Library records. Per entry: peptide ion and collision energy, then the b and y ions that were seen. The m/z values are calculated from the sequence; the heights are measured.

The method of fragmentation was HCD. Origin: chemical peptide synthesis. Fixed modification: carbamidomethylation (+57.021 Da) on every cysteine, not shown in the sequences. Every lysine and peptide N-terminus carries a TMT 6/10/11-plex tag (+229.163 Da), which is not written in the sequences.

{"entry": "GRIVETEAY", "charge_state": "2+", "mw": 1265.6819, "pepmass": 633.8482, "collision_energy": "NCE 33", "mz_array": [182.081,253.118,328.226,382.161,392.748,443.271,483.209,507.793,543.311,556.377,655.445,784.488,885.536,1014.578,1085.615], "intensity_array": [0.27,0.20,0.02,0.01,0.22,0.07,0.01,1.00,0.78,0.02,0.02,0.04,0.03,0.15,0.06], "annotation": ["y(1)","y(2)","b(4)++","y(3)","b(5)++","b(6)++","y(4)","b(7)++","b(8)++","b(3)","b(4)","b(5)","b(6)","b(7)","b(8)"]}

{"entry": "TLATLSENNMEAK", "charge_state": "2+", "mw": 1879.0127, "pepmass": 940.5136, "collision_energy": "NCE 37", "mz_array": [331.218,376.276,444.302,447.313,515.339,576.355,616.387,707.396,729.471,816.503,821.439,935.482,945.545,1059.588,1064.524,1151.556,1173.631,1264.641,1304.672,1365.688,1433.714,1436.725,1504.751,1549.809], "intensity_array": [1.00,1.00,0.90,0.81,0.84,0.37,0.79,0.26,0.36,0.27,0.21,0.29,0.18,0.16,0.18,0.45,0.19,0.19,0.09,0.23,0.12,0.19,0.06,0.07], "annotation": ["b(1)","y(1)","b(2)","y(2)","b(3)","y(3)","b(4)","y(4)","b(5)","b(6)","y(5)","y(6)","b(7)","b(8)","y(7)","y(8)","b(9)","y(9)","b(10)","y(10)","b(11)","y(11)","b(12)","y(12)"]}

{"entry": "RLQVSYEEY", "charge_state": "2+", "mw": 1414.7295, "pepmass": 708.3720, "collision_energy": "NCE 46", "mz_array": [182.081,363.745,386.271,407.261,488.793,499.355,627.414,726.482,813.514,976.578,1105.620], "intensity_array": [1.00,0.13,0.51,0.42,0.11,0.69,0.47,0.18,0.42,0.11,0.09], "annotation": ["y(1)","b(4)++","b(1)","b(5)++","b(6)++","b(2)","b(3)","b(4)","b(5)","b(6)","b(7)"]}

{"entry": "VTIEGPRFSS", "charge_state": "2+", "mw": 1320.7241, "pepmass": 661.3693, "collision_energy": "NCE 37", "mz_array": [329.239,430.286,543.370,593.304,650.326,672.413,729.434,779.368,826.487,892.452,993.500], "intensity_array": [0.46,0.44,0.34,0.11,1.00,0.56,0.91,0.25,0.03,0.24,0.86], "annotation": ["b(1)","b(2)","b(3)","y(5)","y(6)","b(4)","b(5)","y(7)","b(6)","y(8)","y(9)"]}

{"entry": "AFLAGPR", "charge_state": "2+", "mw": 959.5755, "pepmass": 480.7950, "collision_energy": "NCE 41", "mz_array": [175.119,272.172,301.207,329.193,400.230,448.276,513.314,561.360,632.397,660.383,689.418], "intensity_array": [0.43,0.09,0.47,0.14,0.15,1.00,0.13,0.94,0.47,0.23,0.42], "annotation": ["y(1)","y(2)","b(1)","y(3)","y(4)","b(2)","y(5)","b(3)","b(4)","y(6)","b(5)"]}

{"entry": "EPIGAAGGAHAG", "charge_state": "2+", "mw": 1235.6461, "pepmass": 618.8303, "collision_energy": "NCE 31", "mz_array": [284.135,355.172,359.213,412.194,469.215,540.253,545.796,569.350,581.314,611.290,626.371,668.311,697.408,768.445,825.467,878.448,882.488,953.525], "intensity_array": [0.29,0.03,0.23,0.02,0.05,0.02,1.00,0.05,0.47,0.01,0.03,0.03,0.09,0.07,0.05,0.14,0.13,0.71], "annotation": ["y(3)","y(4)","b(1)","y(5)","y(6)","y(7)","b(10)++","b(3)","b(11)++","y(8)","b(4)","y(9)","b(5)","b(6)","b(7)","y(11)","b(8)","b(9)"]}

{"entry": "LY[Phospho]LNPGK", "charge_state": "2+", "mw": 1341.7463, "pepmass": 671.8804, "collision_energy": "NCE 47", "mz_array": [343.254,376.276,433.297,530.350,586.284,644.393,699.368,757.477,813.411,967.485], "intensity_array": [1.00,0.47,0.19,1.00,0.47,0.15,0.09,0.04,0.22,0.01], "annotation": ["b(1)","y(1)","y(2)","y(3)","b(2)","y(4)","b(3)","y(5)","b(4)","b(6)"]}

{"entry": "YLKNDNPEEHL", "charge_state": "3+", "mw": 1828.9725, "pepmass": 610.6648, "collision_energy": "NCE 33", "mz_array": [269.161,393.234,398.203,432.291,489.313,546.826,603.848,624.299,652.374,716.895,719.380,738.342,781.417,849.946], "intensity_array": [0.45,0.03,0.11,0.05,0.03,0.55,0.72,0.05,0.05,0.55,0.01,0.05,1.00,0.03], "annotation": ["y(2)","b(1)","y(3)","b(3)++","b(4)++","b(5)++","b(6)++","y(5)","b(7)++","b(8)++","y(10)++","y(6)","b(9)++","b(10)++"]}

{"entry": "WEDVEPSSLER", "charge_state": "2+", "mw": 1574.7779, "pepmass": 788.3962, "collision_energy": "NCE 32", "mz_array": [175.119,304.162,416.250,417.246,504.278,545.292,591.310,660.319,688.362,759.387,817.405,888.430,916.473,985.483,1031.500,1072.515,1159.547,1160.543,1272.631,1401.674], "intensity_array": [0.61,0.04,0.26,0.06,0.04,0.22,0.01,0.89,0.85,0.29,0.12,1.00,0.73,0.02,0.28,0.07,0.09,0.32,0.06,0.22], "annotation": ["y(1)","y(2)","b(1)","y(3)","y(4)","b(2)","y(5)","b(3)","y(6)","b(4)","y(7)","b(5)","y(8)","b(6)","y(9)","b(7)","b(8)","y(10)","b(9)","b(10)"]}

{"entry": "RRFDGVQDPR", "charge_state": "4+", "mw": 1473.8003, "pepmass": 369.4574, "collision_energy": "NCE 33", "mz_array": [136.589,175.119,268.827,271.690,272.172,287.835,320.857,363.544,401.886,402.738,431.248,480.782,515.257,544.812], "intensity_array": [0.01,0.25,0.50,0.01,1.00,0.20,0.04,0.09,0.11,0.16,0.26,0.17,0.01,0.04], "annotation": ["y(2)++","y(1)","b(4)+++","b(2)++","y(2)","b(5)+++","b(6)+++","b(7)+++","b(8)+++","b(4)++","b(5)++","b(6)++","y(4)","b(7)++"]}

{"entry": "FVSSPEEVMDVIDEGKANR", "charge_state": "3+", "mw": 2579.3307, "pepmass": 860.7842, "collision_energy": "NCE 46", "mz_array": [175.119,289.162,360.199,377.239,387.743,452.264,476.307,563.339,650.371,747.424,774.478,876.466,903.521,1005.509,1018.548,1104.578,1131.632,1230.700], "intensity_array": [0.36,0.07,0.07,1.00,0.12,0.21,0.46,0.51,0.69,0.11,0.13,0.28,0.20,0.26,0.07,0.04,0.07,0.07], "annotation": ["y(1)","y(2)","y(3)","b(1)","y(5)++","y(6)++","b(2)","b(3)","b(4)","b(5)","y(5)","b(6)","y(6)","b(7)","y(7)","b(8)","y(8)","y(9)"]}